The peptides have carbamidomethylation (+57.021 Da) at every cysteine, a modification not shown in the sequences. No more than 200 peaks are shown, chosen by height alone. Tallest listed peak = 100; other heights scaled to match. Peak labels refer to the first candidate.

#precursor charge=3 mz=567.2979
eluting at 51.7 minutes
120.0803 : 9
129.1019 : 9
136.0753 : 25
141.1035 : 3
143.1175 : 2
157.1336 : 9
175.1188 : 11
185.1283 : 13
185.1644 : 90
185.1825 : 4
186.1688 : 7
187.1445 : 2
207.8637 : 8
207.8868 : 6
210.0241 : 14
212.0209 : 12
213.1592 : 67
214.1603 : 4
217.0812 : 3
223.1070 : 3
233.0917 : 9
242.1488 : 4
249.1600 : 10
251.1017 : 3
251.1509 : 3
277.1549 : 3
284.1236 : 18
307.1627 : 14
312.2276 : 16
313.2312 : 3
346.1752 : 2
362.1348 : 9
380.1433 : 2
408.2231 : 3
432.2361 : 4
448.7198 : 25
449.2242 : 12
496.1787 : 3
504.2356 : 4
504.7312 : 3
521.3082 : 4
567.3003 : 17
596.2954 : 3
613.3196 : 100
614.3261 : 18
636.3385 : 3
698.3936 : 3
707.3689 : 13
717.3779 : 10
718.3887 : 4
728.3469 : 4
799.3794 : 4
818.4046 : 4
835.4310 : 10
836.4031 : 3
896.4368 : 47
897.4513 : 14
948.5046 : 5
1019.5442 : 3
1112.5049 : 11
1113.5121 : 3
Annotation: y1 +R (175.12); y5 (613.32); y5 2+ (307.16); y6 +D (728.35); y7 +A (799.38); y8 +P (896.44); y8 2+ (448.72); y10 +SE (1112.50); b2 +LV (213.16); b3 +V (312.23); y5-NH3 (596.30); y9-H2O 2+ (504.24); a2 (185.16); p 3+ (567.30); int(SE) (217.08); int(YS-CO) (223.11); int(YS-H2O) (233.09); int(LY-CO) (249.16); int(YS) (251.10); int(LY) (277.15); int(PAD) (284.12); int(YSE-H2O) (362.13); int(YSE) (380.14); immonium F (120.08); immonium Y (136.08); a2 isotope (186.17); b2 isotope (214.16); b3 isotope (313.23); y8 2+ isotope (449.22); y5 isotope (614.33); y10 isotope (1113.51)
Assignment: LVVLYSEPADPGHFR
Match probability: 0.99
Other possibilities: none in contention
PTMs: none
Formula: C79H118N20O22
Monoisotopic mass: 1698.8730 Da
Intensity explained: 75%
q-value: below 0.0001
Residues whose order the peaks leave open: L1-V2, L4-Y5, S6-E7, P11-F14

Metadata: The specimen is from Amycolatopsis mediterranei S699. Sample details: material: cells. Protease used: trypsin. Spectra from Q Exactive.